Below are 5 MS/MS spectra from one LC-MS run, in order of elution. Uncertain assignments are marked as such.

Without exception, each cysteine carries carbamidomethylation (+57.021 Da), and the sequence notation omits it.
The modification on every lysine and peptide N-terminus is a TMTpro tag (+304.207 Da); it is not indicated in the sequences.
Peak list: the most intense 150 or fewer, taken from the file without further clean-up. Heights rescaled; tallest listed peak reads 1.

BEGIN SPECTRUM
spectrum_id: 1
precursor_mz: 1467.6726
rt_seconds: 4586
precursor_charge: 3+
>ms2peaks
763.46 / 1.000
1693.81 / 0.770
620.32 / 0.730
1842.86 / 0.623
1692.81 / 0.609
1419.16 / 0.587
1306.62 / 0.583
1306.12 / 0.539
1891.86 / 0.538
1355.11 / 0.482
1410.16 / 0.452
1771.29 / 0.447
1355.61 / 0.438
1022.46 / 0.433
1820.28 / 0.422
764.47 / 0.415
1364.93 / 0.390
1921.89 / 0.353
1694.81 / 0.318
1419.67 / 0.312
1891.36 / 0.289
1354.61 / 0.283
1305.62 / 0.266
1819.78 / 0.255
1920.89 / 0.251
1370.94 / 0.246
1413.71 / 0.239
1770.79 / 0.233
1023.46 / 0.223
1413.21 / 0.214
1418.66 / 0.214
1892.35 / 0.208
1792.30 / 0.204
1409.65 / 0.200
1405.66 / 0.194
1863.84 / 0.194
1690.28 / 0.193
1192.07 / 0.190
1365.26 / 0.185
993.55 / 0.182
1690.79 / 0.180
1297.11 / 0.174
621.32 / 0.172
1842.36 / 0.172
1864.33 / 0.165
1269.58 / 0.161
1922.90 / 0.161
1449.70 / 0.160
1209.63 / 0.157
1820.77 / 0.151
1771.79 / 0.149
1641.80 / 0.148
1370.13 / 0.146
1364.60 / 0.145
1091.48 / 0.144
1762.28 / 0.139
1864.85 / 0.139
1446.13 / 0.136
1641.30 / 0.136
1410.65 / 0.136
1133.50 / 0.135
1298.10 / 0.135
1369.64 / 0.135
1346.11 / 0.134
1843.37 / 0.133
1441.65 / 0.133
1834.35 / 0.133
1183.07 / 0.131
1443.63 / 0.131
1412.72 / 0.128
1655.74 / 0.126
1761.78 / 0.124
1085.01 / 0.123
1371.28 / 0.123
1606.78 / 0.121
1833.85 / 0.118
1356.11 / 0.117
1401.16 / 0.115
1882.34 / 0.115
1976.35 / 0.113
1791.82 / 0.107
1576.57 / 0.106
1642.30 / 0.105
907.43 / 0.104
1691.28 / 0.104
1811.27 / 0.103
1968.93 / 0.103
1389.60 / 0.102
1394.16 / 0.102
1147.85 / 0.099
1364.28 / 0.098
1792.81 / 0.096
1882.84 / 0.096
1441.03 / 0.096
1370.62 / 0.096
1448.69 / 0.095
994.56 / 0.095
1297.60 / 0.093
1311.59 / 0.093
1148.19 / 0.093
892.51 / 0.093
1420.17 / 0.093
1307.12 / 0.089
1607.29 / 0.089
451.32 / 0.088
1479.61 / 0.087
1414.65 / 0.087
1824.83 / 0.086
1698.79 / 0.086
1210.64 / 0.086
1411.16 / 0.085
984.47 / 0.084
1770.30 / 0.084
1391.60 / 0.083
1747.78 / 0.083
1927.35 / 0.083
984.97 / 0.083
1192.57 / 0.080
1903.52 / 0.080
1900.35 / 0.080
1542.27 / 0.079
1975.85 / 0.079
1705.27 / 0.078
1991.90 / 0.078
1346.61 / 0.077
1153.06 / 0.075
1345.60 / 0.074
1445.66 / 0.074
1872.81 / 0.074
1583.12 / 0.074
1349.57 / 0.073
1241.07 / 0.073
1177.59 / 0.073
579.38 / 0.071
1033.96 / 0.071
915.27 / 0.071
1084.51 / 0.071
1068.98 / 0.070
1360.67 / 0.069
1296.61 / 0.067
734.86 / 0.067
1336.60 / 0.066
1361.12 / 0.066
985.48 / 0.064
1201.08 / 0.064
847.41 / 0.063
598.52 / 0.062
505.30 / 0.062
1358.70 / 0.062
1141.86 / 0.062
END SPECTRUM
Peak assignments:
y1 +K: 451.32
y2 +Q: 579.38
y4 +PS: 763.46
y5 +E: 892.51
y6 +T: 993.55
y8 +SE: 1209.63
y12: 1692.81
y15 +GGN: 1920.89
y21++: 1412.72
b2 +AE: 505.30
b3 +D: 620.32
b6 +GTE: 907.43
b7 +D: 1022.46
b11: 1576.57
b14++ +GKA: 1068.98
b15++ +E: 1133.50
b20++: 1354.61
y29-NH3++: 1882.34
b8-H3PO4: 1091.48
b10-H3PO4: 1349.57
b13-H3PO4++: 984.47
b15-H3PO4++: 1084.51
b20-H3PO4++: 1305.62
b20-H2O++: 1345.60
b22-H3PO4++: 1418.66
b28-H3PO4++: 1770.30
b3 M+1: 621.32
y4 M+1: 764.47
y6 M+1: 994.56
b7 M+1: 1023.46
b15-H3PO4++ M+1: 1085.01
y8 M+1: 1210.64
b20-H3PO4++ M+1: 1306.12
b20-H3PO4++ M+2: 1306.62
b20-H3PO4++ M+3: 1307.12
b20-H2O++ M+1: 1346.11
b20-H2O++ M+2: 1346.61
b20++ M+1: 1355.11
b20++ M+2: 1355.61
b20++ M+3: 1356.11
y21++ M+1: 1413.21
y21++ M+2: 1413.71
b22-H3PO4++ M+1: 1419.16
b22-H3PO4++ M+2: 1419.67
b22-H3PO4++ M+3: 1420.17
y12 M+1: 1693.81
y12 M+2: 1694.81
b28-H3PO4++ M+1: 1770.79
b28-H3PO4++ M+2: 1771.29
b28-H3PO4++ M+3: 1771.79
y29-NH3++ M+1: 1882.84
y15 M+1: 1921.89
y15 M+2: 1922.90
Rank 1: AEDGTEDS[Phospho]EEEGKAETLGGNPEPCSETEPSQK picked at isotope +1
Reliability: good, 95%

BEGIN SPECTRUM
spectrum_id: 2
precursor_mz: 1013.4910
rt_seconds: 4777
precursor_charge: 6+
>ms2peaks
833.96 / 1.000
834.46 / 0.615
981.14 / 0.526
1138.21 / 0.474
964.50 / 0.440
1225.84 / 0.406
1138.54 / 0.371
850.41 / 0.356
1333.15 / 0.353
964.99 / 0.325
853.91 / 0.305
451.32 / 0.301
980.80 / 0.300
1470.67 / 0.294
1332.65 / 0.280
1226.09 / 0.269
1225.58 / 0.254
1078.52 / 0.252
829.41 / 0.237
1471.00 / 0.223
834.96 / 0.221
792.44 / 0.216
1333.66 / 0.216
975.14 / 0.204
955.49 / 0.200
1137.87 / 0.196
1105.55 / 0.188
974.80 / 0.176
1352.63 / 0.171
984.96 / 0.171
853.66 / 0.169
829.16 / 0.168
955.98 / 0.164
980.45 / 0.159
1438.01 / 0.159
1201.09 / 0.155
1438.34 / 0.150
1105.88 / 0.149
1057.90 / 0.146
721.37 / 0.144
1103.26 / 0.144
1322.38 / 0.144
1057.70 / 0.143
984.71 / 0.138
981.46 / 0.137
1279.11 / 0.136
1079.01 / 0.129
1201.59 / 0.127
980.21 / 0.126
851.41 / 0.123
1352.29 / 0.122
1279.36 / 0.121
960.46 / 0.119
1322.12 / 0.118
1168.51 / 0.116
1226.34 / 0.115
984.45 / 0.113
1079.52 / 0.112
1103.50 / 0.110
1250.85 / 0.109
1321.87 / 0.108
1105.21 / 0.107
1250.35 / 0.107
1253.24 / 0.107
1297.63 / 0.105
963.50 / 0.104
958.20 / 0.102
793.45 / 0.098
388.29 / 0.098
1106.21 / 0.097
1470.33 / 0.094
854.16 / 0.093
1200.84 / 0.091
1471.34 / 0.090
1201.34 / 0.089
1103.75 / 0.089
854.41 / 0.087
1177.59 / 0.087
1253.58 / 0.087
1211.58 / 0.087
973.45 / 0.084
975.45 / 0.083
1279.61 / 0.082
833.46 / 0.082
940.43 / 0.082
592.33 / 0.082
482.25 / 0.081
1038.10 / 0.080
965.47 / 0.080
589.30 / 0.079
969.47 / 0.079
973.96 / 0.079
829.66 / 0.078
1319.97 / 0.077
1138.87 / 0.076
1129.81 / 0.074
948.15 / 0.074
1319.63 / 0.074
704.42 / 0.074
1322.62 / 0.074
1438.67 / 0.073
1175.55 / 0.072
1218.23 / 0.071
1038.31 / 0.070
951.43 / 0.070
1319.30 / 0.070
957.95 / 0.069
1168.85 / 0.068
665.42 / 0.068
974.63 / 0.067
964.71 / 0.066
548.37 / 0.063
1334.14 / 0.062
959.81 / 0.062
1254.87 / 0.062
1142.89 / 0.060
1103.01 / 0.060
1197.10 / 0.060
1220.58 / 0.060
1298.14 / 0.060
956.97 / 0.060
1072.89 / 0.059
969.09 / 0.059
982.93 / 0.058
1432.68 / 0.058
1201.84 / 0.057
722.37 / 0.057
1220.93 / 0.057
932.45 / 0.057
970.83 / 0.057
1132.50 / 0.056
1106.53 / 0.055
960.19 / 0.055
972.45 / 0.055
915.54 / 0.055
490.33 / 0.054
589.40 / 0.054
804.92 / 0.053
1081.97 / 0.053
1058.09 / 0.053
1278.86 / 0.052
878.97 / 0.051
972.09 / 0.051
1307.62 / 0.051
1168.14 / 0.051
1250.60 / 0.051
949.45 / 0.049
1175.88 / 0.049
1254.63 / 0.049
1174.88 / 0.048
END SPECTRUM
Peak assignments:
y1 +K: 451.32
y4 +PED: 792.44
y20+++: 1137.87
y29+++: 1470.33
b3 +SEA: 592.33
b4 +E: 721.37
b5 +E: 850.41
b6 +I: 963.50
b7 +D: 1078.52
b8 +V: 1177.59
b10++ +GK: 833.96
b19++: 1332.65
internal VGK: 589.40
internal DVGK: 704.42
b4 M+1: 722.37
y4 M+1: 793.45
b10++ M+1: 834.46
b10++ M+2: 834.96
b5 M+1: 851.41
b6 M+1: 964.50
b7 M+1: 1079.52
y20+++ M+1: 1138.21
y20+++ M+2: 1138.54
y20+++ M+3: 1138.87
b19++ M+1: 1333.15
b19++ M+2: 1333.66
y29+++ M+1: 1470.67
y29+++ M+2: 1471.00
y29+++ M+3: 1471.34
Rank 1: SEAEEIDVGKPEEPEASEEPPES[Phospho]VKSDHKEET[Phospho]EEEPEDK picked at isotope +1
Reliability: speculative, 30%
Alternative assignments: SEAEEIDVGKPEEPEASEEPPESVKS[Phospho]DHKEET[Phospho]EEEPEDK picked at isotope +1 (speculative, 30%); SEAEEIDVGKPEEPEASEEPPES[Phospho]VKS[Phospho]DHKEETEEEPEDK picked at isotope +1 (speculative, 20%)

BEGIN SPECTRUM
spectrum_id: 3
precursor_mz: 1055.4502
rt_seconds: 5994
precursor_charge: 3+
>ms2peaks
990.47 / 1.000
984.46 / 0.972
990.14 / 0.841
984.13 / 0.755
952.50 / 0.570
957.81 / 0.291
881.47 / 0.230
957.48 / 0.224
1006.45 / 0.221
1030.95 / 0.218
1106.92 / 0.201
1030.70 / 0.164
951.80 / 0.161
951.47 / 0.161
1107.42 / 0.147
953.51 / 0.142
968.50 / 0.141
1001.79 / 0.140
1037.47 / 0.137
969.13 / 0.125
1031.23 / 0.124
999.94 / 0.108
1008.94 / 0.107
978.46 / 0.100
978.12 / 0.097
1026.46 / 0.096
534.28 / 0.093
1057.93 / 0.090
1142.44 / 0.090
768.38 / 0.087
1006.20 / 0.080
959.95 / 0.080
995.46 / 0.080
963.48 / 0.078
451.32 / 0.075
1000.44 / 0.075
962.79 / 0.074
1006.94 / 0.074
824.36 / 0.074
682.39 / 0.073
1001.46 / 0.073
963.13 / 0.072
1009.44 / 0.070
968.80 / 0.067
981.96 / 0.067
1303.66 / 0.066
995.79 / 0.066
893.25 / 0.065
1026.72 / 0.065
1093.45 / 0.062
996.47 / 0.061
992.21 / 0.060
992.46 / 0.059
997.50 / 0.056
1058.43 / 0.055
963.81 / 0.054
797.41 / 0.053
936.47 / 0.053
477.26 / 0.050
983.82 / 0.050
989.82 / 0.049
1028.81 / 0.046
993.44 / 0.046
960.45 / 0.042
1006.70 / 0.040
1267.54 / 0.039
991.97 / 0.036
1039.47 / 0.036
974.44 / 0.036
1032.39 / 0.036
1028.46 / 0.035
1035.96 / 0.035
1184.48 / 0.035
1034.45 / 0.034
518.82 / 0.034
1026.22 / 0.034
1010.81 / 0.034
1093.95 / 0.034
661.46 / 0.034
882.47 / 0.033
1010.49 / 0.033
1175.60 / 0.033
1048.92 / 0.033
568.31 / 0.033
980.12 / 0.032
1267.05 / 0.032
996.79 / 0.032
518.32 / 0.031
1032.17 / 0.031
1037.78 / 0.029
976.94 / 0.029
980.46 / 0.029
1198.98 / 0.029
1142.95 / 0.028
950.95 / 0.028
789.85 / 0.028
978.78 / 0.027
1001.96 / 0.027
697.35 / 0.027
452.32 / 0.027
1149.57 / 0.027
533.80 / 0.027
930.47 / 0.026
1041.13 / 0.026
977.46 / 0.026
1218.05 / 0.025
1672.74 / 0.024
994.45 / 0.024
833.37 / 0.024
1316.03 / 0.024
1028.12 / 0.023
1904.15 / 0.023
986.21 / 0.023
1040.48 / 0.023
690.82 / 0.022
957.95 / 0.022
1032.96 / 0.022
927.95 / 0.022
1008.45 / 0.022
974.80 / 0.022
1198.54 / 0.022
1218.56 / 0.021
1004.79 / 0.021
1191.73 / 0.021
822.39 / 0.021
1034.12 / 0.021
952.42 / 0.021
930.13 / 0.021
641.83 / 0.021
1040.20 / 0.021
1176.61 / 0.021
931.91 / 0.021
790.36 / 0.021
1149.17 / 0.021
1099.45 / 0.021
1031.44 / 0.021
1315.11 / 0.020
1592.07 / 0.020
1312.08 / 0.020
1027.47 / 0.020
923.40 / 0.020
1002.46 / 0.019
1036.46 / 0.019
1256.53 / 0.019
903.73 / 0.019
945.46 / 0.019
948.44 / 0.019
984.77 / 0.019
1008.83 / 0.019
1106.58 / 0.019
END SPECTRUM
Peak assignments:
y3 +CKA: 682.39
y4 +D: 797.41
y5++ +R: 477.26
y6++ +L: 533.80
y8++ +M[Oxidation]S[Phospho]: 690.82
y15++: 1106.92
y16++ +A: 1142.44
y17++ +L: 1198.98
y19++ +YA: 1316.03
b3 +GGD: 534.28
b4 +Y: 697.35
b5 +A: 768.38
b6 +L: 881.47
b7 +A: 952.50
b9 +PG: 1106.58
y7-H3PO4++: 568.31
y8-H3PO4++: 641.83
y10-H3PO4++: 789.85
y11-H3PO4++: 833.37
y15-H3PO4++: 1057.93
y16-H3PO4++: 1093.45
y19-H3PO4++: 1267.05
b10-H3PO4: 1175.60
b11-H3PO4: 1303.66
prec-CH4SO+++: 1034.12
y10-H3PO4++ M+1: 790.36
b6 M+1: 882.47
b7 M+1: 953.51
prec-CH4SO+++ M+1: 1034.45
y15-H3PO4++ M+1: 1058.43
y16-H3PO4++ M+1: 1093.95
y15++ M+1: 1107.42
y16++ M+1: 1142.95
b10-H3PO4 M+1: 1176.61
y19-H3PO4++ M+1: 1267.54
Rank 1: GGDYALAPGS[Phospho]QSS[Phospho]EM[Oxidation]S[Phospho]LRDCKA
Reliability: fair, 65%
Alternative assignments: GGDYALAPGS[Phospho]QS[Phospho]SEM[Oxidation]S[Phospho]LRDCKA (speculative, 15%); GGDYALAPGSQS[Phospho]S[Phospho]EM[Oxidation]S[Phospho]LRDCKA (speculative, 15%)

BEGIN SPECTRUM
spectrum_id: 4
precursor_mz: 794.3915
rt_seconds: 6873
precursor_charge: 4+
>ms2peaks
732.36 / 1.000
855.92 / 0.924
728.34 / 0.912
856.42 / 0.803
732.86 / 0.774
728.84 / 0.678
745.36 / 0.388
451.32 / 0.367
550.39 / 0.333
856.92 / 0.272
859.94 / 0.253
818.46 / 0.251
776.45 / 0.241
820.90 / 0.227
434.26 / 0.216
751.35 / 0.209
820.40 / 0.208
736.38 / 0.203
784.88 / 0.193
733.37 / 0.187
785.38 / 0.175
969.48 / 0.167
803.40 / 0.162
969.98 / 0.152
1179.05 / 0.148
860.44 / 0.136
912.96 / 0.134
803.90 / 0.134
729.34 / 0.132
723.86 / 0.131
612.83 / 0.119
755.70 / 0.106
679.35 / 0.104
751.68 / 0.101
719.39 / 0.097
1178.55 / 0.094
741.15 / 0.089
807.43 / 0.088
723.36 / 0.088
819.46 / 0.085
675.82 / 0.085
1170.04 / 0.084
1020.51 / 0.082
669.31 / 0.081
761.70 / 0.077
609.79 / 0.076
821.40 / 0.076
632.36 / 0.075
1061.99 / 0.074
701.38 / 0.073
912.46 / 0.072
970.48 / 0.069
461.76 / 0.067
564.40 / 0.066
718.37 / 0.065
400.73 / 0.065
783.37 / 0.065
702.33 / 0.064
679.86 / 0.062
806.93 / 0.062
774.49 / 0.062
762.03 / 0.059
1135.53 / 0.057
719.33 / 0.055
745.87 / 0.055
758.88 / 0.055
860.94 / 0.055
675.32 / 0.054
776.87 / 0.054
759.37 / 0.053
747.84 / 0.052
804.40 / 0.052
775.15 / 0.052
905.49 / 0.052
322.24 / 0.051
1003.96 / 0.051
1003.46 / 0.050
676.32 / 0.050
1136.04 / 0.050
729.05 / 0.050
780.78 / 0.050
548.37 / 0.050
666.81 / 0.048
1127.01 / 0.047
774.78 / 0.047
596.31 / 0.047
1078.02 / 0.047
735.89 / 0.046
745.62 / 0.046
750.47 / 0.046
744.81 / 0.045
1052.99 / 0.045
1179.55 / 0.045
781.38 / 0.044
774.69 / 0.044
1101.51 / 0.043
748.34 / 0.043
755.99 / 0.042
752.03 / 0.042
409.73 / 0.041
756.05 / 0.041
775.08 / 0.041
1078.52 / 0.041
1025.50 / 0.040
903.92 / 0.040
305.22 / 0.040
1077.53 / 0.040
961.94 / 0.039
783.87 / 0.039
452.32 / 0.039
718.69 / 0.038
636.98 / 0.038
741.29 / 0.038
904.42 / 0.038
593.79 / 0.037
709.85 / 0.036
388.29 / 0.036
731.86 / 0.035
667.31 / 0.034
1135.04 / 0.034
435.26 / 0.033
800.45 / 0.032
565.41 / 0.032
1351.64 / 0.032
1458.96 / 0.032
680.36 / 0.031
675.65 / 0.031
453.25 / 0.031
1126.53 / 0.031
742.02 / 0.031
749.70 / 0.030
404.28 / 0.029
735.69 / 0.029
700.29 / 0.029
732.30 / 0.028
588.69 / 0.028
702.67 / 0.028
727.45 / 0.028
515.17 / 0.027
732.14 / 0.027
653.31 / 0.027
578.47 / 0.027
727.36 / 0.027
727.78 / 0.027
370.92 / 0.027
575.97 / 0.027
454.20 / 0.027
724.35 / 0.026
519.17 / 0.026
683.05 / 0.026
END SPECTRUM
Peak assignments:
y10++: 596.31
y12++ +PS[Phospho]: 728.34
y13++ +I: 784.88
y14++ +A: 820.40
y15++ +A: 855.92
y16++ +I: 912.46
y17++ +N: 969.48
y19++ +SE: 1077.53
y20++ +D: 1135.04
y21++ +S: 1178.55
b1 +E: 434.26
b3 +PT: 632.36
b4 +S: 719.39
b5 +V: 818.46
b6 +S: 905.49
b7 +D: 1020.51
y12-H3PO4++: 679.35
y12-H2O++: 719.33
y13-H3PO4++: 735.89
y15-H3PO4++: 806.93
y18-NH3++: 1025.50
y20-NH3++: 1126.53
y21-NH3++: 1170.04
b4-H2O: 701.38
b5-H2O: 800.45
intact tag: 305.22
b1 M+1: 435.26
y12-H3PO4++ M+1: 679.86
y12-H3PO4++ M+2: 680.36
y12++ M+1: 728.84
y12++ M+2: 729.34
y13++ M+1: 785.38
y15-H3PO4++ M+1: 807.43
b5 M+1: 819.46
y14++ M+1: 820.90
y14++ M+2: 821.40
y15++ M+1: 856.42
y15++ M+2: 856.92
y16++ M+1: 912.96
y17++ M+1: 969.98
y17++ M+2: 970.48
y19++ M+1: 1078.02
y19++ M+2: 1078.52
y20++ M+1: 1135.53
y20++ M+2: 1136.04
y21++ M+1: 1179.05
y21++ M+2: 1179.55
Rank 1: EPTSVSDSENIAAIPS[Phospho]PVTSPVLS[Phospho]RR picked at isotope +1
Reliability: tentative, 50%
Alternative assignments: EPTSVSDSENIAAIPS[Phospho]PVTS[Phospho]PVLSRR picked at isotope +1 (speculative, 20%); EPTSVSDSENIAAIPSPVTS[Phospho]PVLS[Phospho]RR picked at isotope +1 (speculative, 20%); EPTSVSDSENIAAIPS[Phospho]PVT[Phospho]SPVLSRR picked at isotope +1 (speculative, 5%)

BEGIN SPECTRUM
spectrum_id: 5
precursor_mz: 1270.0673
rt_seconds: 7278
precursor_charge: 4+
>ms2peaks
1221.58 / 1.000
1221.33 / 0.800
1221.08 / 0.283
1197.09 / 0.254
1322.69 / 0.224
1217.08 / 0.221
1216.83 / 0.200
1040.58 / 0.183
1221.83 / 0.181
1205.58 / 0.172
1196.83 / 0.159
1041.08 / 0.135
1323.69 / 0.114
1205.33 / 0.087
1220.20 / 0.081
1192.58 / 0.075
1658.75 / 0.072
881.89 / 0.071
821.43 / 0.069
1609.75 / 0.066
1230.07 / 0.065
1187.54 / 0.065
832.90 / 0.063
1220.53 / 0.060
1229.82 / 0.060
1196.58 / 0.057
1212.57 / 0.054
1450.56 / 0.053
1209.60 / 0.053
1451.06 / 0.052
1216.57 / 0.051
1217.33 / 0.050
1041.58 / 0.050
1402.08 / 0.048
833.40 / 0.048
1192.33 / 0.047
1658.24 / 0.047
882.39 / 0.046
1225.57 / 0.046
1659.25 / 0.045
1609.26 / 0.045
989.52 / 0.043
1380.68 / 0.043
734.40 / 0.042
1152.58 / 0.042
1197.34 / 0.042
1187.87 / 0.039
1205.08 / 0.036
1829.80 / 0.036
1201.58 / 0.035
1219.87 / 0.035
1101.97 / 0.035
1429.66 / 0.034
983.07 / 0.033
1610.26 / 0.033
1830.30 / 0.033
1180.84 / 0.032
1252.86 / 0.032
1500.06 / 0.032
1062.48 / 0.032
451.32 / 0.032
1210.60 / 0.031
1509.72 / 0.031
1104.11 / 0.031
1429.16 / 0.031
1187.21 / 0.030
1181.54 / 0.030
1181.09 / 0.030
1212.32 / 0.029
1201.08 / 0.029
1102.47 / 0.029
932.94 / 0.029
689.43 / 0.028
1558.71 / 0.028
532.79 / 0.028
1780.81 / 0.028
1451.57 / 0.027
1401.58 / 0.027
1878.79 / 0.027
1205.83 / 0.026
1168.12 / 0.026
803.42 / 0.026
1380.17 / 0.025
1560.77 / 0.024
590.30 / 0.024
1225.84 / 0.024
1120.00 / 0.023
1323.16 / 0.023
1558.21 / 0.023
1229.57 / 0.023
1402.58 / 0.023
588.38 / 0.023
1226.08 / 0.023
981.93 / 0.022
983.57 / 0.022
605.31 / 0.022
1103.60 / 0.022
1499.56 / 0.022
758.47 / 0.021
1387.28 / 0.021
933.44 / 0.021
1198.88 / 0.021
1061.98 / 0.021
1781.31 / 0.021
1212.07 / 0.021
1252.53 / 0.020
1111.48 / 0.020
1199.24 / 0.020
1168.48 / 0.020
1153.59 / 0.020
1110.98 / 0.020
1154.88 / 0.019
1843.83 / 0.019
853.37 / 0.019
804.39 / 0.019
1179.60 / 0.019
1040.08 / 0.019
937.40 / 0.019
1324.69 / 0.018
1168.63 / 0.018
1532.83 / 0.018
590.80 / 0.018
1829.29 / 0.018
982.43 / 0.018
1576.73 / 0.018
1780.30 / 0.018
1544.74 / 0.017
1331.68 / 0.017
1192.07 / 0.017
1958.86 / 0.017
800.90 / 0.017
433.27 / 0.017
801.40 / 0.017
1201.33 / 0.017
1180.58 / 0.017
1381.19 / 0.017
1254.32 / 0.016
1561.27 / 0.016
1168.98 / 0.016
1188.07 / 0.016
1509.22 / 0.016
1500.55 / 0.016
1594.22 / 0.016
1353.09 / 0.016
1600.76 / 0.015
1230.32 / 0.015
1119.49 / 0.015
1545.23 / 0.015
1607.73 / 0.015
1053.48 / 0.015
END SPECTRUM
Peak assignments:
y1 +K: 451.32
y2 +H: 588.38
y3 +T: 689.43
y6++ +EM[Oxidation]V: 532.79
y7 +D: 1179.60
y7++: 590.30
y11++: 853.37
y12++ +G: 881.89
y14++ +AE: 981.93
y16++ +EE: 1110.98
y17++ +D: 1168.48
y22++: 1499.56
y26+++: 1252.53
b1 +Q: 433.27
b4 +ATE: 734.40
b5 +S: 821.43
b7 +PA: 989.52
b8 +Y: 1152.58
b9 +G: 1209.60
b10 +I: 1322.69
b12 +PL: 1532.83
b13++ +K: 983.07
b14++ +D: 1040.58
b20++: 1429.16
b22++ +EE: 1558.21
b24++ +AE: 1658.24
y11-H3PO4++: 804.39
y12-H3PO4++: 832.90
y13-H2O++: 937.40
y14-H3PO4++: 932.94
y16-H3PO4++: 1061.98
y16-H2O++: 1101.97
y17-H3PO4++: 1119.49
y22-H3PO4++: 1450.56
y26-H3PO4++: 1829.29
b5-H2O: 803.42
b9-NH3: 1192.58
b16-H3PO4++: 1103.60
b17-H3PO4++: 1168.12
b20-H3PO4++: 1380.17
b22-H3PO4++: 1509.22
b23-H3PO4++: 1544.74
b24-H3PO4++: 1609.26
internal PLKD: 758.47
y7++ M+1: 590.80
y12-H3PO4++ M+1: 833.40
y12++ M+1: 882.39
y14-H3PO4++ M+1: 933.44
y14++ M+1: 982.43
b13++ M+1: 983.57
b14++ M+1: 1041.08
b14++ M+2: 1041.58
y16-H3PO4++ M+1: 1062.48
y16-H2O++ M+1: 1102.47
b16-H3PO4++ M+1: 1104.11
y16++ M+1: 1111.48
y17-H3PO4++ M+1: 1120.00
b8 M+1: 1153.59
b17-H3PO4++ M+1: 1168.63
y17++ M+1: 1168.98
b9 M+1: 1210.60
y26+++ M+1: 1252.86
b10 M+1: 1323.69
b10 M+2: 1324.69
b20-H3PO4++ M+1: 1380.68
b20-H3PO4++ M+2: 1381.19
b20++ M+1: 1429.66
y22-H3PO4++ M+1: 1451.06
y22-H3PO4++ M+2: 1451.57
y22++ M+1: 1500.06
y22++ M+2: 1500.55
b22-H3PO4++ M+1: 1509.72
b23-H3PO4++ M+1: 1545.23
b22++ M+1: 1558.71
b24-H3PO4++ M+1: 1609.75
b24-H3PO4++ M+2: 1610.26
b24++ M+1: 1658.75
b24++ M+2: 1659.25
y26-H3PO4++ M+1: 1829.80
y26-H3PO4++ M+2: 1830.30
Rank 1: QATESPAYGIPLKDGS[Phospho]EQT[Phospho]DEEAEGPFS[Phospho]DDEM[Oxidation]VTHK
Reliability: good, 95%

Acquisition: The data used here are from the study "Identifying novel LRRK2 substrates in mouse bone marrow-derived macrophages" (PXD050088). Source species: Mus musculus. Cells lysed in urea buffer, reduced, alkylated, digested with LysC and trypsin, TMTpro 16-plex labelled and pooled. Phosphopeptides enriched by sequential metal oxide affinity chromatography (SMOAC), basic reversed-phase fractionated, analysed on an Orbitrap Eclipse with HCD MS2 or SPS MS3. Sample conditions: material: bone marrow-derived macrophages. Protein cleavage by trypsin. Instrument and fragmentation method: Orbitrap Eclipse, CID.